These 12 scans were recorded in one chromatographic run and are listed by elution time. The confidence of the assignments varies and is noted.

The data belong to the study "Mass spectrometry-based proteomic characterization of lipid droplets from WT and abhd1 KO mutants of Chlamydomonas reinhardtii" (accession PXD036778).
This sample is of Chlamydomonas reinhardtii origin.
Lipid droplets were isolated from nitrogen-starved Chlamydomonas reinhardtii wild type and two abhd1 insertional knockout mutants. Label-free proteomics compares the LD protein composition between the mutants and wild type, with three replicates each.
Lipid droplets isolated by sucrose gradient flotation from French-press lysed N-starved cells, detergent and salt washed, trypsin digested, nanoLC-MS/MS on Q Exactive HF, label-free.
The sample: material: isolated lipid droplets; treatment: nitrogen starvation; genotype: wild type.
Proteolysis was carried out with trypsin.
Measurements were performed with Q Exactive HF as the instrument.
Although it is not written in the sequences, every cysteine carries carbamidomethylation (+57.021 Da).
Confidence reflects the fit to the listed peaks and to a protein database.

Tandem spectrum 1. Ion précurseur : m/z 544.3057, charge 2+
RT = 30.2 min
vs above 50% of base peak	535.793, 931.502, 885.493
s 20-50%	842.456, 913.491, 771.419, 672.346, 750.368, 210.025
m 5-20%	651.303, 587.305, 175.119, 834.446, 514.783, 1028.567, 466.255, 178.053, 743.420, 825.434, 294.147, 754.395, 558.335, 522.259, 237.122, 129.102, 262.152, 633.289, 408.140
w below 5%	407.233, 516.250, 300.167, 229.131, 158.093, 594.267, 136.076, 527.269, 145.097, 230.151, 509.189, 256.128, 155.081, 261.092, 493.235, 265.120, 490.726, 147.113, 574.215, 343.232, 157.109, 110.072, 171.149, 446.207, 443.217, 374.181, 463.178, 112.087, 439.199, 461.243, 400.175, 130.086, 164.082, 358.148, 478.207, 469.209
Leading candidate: RPM[Dioxidation]LAAVAAR [0.85]
Order not shown by the fragments: M3-L4
Fragment annotation: 175.119 y1, 558.335 y6, 834.446 y8, 931.502 y9, 466.255 y9^2, 672.346 b6, 771.419 b7, 842.456 b8, 913.491 b9, 157.109 y1-18, 158.093 y1-17, 229.131 y2-17, 300.167 y3-17, 754.395 b7-17, 825.434 b8-17, 743.420 a7, 885.493 a9, 535.793 p-17^2, 261.092 int(PM[Dioxidation]), 516.250 int(PM[Dioxidation]LAA), 112.087 immonium R-17

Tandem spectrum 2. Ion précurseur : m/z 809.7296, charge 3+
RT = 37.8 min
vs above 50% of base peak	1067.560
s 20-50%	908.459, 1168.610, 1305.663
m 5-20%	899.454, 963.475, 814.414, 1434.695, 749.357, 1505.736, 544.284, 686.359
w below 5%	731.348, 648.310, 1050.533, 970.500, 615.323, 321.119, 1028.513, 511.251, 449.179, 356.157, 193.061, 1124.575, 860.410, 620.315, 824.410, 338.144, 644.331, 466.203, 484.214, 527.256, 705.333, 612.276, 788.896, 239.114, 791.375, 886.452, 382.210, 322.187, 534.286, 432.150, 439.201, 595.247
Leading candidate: [Acetyl]-QGQQQPAAAAEHTPGVQAAPTGNR [0.85]
Order not shown by the fragments: Q1-Q3, P6-A7, G15-V16, P20-R24
Fragment annotation: 544.284 y5, 615.323 y6, 686.359 y7, 814.414 y8, 970.500 y10, 1067.560 y11, 534.286 y11^2, 1168.610 y12, 1305.663 y13, 1434.695 y14, 1505.736 y15, 788.896 y16^2, 824.410 y17^2, 908.459 y19^2, 356.157 b3, 484.214 b4, 612.276 b5, 527.256 y5-17, 1050.533 y11-17, 644.331 y13-18^2, 899.454 y19-18^2, 963.475 y20-18^2, 338.144 b3-18, 466.203 b4-18, 595.247 b5-17, 239.114 int(HT), 382.210 int(PGVQ), 511.251 int(PAAAAE)

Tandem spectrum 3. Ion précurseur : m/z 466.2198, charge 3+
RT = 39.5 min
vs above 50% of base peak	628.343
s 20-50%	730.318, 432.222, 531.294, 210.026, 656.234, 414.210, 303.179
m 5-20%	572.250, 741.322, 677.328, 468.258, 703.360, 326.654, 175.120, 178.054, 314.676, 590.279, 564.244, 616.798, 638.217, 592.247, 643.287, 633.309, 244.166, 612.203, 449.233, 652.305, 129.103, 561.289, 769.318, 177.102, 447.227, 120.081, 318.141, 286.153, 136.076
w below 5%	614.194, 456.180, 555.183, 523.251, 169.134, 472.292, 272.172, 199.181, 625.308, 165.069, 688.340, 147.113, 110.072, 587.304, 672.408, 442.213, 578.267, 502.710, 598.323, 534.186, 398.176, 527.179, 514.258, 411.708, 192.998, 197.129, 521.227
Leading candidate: M[Oxidation]QADATLPVEQR plus a sodium ion in place of a proton (+21.982 Da), site not determined [0.90]
Fragment annotation: 175.120 y1, 303.179 y2, 432.222 y3, 531.294 y4, 628.343 y5, 314.676 y5^2, 561.289 y10^2, 625.308 y11^2, 555.183 b5, 656.234 b6, 769.318 b7, 286.153 y2-17, 414.210 y3-18, 514.258 y4-17, 616.798 y11-17^2, 638.217 b6-18, 741.322 a7, 169.134 int(PV-28), 197.129 int(PV)

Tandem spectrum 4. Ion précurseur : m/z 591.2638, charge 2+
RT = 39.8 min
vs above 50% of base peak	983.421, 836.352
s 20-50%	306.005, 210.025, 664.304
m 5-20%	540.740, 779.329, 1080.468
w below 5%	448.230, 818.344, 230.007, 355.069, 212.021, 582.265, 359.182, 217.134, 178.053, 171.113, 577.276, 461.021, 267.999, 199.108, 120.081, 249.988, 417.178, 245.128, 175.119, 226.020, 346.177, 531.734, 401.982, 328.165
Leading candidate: TPFGDSEAW[Oxidation]R [0.75]
Fragment annotation: 175.119 y1, 448.230 y3, 577.276 y4, 664.304 y5, 779.329 y6, 836.352 y7, 983.421 y8, 1080.468 y9, 540.740 y9^2, 199.108 b2, 346.177 b3, 359.182 y2-18, 818.344 y7-18, 531.734 y9-18^2, 328.165 b3-18, 171.113 a2, 582.265 p-18^2, 217.134 int(PF-28), 245.128 int(PF), 417.178 int(PFGD), 120.081 immonium F

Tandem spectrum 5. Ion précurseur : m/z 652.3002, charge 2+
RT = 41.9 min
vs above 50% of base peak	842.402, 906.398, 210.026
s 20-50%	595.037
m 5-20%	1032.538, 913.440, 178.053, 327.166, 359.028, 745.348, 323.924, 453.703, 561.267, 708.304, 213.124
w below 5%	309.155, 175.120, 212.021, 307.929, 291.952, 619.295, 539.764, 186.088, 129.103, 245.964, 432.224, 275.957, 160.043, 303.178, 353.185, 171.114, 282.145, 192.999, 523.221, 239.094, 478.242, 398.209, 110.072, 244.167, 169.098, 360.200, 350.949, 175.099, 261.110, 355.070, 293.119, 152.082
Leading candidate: [Formyl]-LANAPTM[Oxidation]EEQR [0.85]
Order not shown by the fragments: L1-A2, P5-T6
Fragment annotation: 175.120 y1, 303.178 y2, 432.224 y3, 561.267 y4, 708.304 y5, 906.398 y7, 453.703 y7^2, 213.124 b2, 327.166 b3, 398.209 b4, 745.348 y6-64, 842.402 y7-64, 913.440 y8-64, 309.155 b3-18

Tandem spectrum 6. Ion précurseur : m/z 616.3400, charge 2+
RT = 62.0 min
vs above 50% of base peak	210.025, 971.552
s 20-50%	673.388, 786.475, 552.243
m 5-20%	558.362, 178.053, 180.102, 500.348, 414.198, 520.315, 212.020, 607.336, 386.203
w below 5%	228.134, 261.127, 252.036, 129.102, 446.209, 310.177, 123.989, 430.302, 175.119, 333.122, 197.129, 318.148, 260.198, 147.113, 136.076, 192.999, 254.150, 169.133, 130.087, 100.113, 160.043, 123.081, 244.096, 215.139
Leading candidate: IM[Oxidation]GQIN[Deamidated]GAGLIK [0.99]
Order not shown by the fragments: I1-M2, G7-A8, G9-L10
Fragment annotation: 147.113 y1, 260.198 y2, 430.302 y4, 558.362 y6, 673.388 y7, 786.475 y8, 971.552 y10, 261.127 b2, 318.148 b3, 446.209 b4, 129.102 y1-18, 130.087 y1-17, 197.129 b2-64, 254.150 b3-64, 607.336 p-18^2, 333.122 int(M[Oxidation]GQ), 414.198 int(GQIN[Deamidated])

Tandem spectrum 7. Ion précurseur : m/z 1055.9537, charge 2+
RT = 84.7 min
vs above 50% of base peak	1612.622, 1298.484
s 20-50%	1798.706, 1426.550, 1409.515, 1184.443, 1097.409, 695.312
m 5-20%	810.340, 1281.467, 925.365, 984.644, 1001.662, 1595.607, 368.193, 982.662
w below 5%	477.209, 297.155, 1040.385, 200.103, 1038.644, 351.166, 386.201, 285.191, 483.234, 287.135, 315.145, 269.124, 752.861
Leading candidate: GAAISVWQNSGDDDSNW[Dioxidation]TR [0.85]
Order not shown by the fragments: G1-A3, S5-V6, S15-R19
Fragment annotation: 695.312 y5, 810.340 y6, 925.365 y7, 1040.385 y8, 1097.409 y9, 1184.443 y10, 1298.484 y11, 1426.550 y12, 1612.622 y13, 1798.706 y15, 200.103 b3, 477.209 y3-17, 1281.467 y11-17, 1409.515 y12-17, 1595.607 y13-17, 315.145 int(WQ)

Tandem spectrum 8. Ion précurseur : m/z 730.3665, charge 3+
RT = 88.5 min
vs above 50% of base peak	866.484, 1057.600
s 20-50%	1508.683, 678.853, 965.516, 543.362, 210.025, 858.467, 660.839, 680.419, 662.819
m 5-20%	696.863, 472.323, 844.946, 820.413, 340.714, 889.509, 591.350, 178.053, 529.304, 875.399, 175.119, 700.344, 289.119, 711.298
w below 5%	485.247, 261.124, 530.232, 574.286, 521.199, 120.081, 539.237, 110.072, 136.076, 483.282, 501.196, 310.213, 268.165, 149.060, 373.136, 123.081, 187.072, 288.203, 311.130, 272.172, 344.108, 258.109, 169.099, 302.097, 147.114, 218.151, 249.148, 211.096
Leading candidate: AGEDQAFRN[Deamidated]SFVGEHAAILR [0.80]; else AGEDQAFRNSFVGEHAAILR isolated at M+1 [0.10]
The 1 Da shift has two readings: isotope or deamidation.
Fragment annotation under the best match: 175.119 y1, 288.203 y2, 472.323 y4, 543.362 y5, 680.419 y6, 340.714 y6^2, 866.484 y8, 483.282 y9^2, 844.946 y15^2, 258.109 b3, 373.136 b4, 501.196 b5, 875.399 b8, 539.237 b10^2, 530.232 b10-18^2, 302.097 int(GED), 110.072 immonium H, 120.081 immonium F

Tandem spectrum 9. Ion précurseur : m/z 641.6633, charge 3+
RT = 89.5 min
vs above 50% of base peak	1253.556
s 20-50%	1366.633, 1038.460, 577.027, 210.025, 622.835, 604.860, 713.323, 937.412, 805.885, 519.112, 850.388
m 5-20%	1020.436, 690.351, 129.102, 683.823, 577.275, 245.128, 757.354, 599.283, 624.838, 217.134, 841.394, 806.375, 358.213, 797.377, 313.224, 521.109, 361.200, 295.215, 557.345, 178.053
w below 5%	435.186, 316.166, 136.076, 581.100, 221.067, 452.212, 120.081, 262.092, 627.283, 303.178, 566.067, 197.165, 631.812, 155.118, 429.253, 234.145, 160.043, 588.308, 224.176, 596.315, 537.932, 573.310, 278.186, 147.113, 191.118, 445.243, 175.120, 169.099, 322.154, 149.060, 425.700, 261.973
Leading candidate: KLAPFLSQTSHNFW[Dioxidation]SK [0.90]
Order not shown by the fragments: K1-L2, S7-Q8
Fragment annotation: 147.113 y1, 234.145 y2, 452.212 y3, 599.283 y4, 713.323 y5, 850.388 y6, 425.700 y6^2, 937.412 y7, 1038.460 y8, 1253.556 y10, 627.283 y10^2, 1366.633 y11, 683.823 y11^2, 757.354 y12^2, 805.885 y13^2, 841.394 y14^2, 313.224 b3, 557.345 b5, 129.102 y1-18, 435.186 y3-17, 1020.436 y8-18, 797.377 y13-17^2, 224.176 b2-18, 295.215 b3-18, 169.099 int(AP), 217.134 int(PF-28), 245.128 int(PF), 316.166 int(APF), 358.213 int(PFL), 429.253 int(LAPF), 445.243 int(PFLS), 120.081 immonium F

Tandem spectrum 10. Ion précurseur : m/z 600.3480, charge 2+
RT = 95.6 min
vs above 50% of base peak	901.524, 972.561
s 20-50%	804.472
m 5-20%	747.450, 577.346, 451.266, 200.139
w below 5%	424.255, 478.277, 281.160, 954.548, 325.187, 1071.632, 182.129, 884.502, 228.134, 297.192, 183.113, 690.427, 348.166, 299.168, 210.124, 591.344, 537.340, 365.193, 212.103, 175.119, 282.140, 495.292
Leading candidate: QVAPGGIVIW[Trp->Kynurenin]R [0.90]
Order not shown by the fragments: none
Fragment annotation: 175.119 y1, 365.193 y2, 478.277 y3, 577.346 y4, 690.427 y5, 747.450 y6, 804.472 y7, 901.524 y8, 451.266 y8^2, 972.561 y9, 1071.632 y10, 228.134 b2, 299.168 b3, 348.166 y2-17, 884.502 y8-17, 210.124 b2-18, 281.160 b3-18, 200.139 a2, 591.344 p-18^2, 212.103 int(PGG), 325.187 int(VAPG), 424.255 int(PGGIV), 537.340 int(PGGIVI)

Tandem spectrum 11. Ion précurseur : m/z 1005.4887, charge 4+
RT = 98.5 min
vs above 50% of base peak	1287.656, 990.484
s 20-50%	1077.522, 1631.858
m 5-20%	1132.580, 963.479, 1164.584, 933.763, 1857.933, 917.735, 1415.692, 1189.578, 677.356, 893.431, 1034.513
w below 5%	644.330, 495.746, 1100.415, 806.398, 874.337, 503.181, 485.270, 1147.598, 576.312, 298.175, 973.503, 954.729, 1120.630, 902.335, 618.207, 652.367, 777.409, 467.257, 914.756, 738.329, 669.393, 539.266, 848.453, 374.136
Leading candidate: SLVNALAPKPEPVEGEPEPM[Oxidation]EEDGAGAPLSPSETSATAAR isolated at M+1 [0.85]
Order not shown by the fragments: S1-A5, L6-A7, P8-E11, P12-E16, P17-E18, P19-A25, G26-A27, P28-L29, S35-R40
Fragment annotation: 576.312 y6, 677.356 y7, 806.398 y8, 893.431 y9, 990.484 y10, 495.746 y10^2, 1077.522 y11, 539.266 y11^2, 1287.656 y13, 644.330 y13^2, 1415.692 y15, 485.270 b5, 669.393 b7, 1120.630 b11, 1631.858 b16, 1857.933 b18, 467.257 b5-18, 652.367 b7-17, 298.175 int(PLS), 374.136 int(EPM[Oxidation]), 503.181 int(EPM[Oxidation]E), 618.207 int(PM[Oxidation]EED)

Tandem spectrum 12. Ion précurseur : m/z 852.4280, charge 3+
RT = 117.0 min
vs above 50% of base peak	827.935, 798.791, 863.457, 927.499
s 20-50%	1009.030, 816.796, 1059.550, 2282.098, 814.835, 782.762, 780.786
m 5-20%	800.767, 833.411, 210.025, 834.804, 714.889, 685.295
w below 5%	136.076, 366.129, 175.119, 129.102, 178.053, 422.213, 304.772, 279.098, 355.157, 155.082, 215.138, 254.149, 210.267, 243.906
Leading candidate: YDSATYKAPEQVVLYFNAYRR isolated at M+1 [0.90]
Order not shown by the fragments: Y1-D2, P9-E10, Q11-R20
Fragment annotation: 175.119 y1, 714.889 y11^2, 827.935 y13^2, 863.457 y14^2, 927.499 y15^2, 1009.030 y16^2, 1059.550 y17^2, 279.098 b2, 366.129 b3, 355.157 int(PEQ), 136.076 immonium Y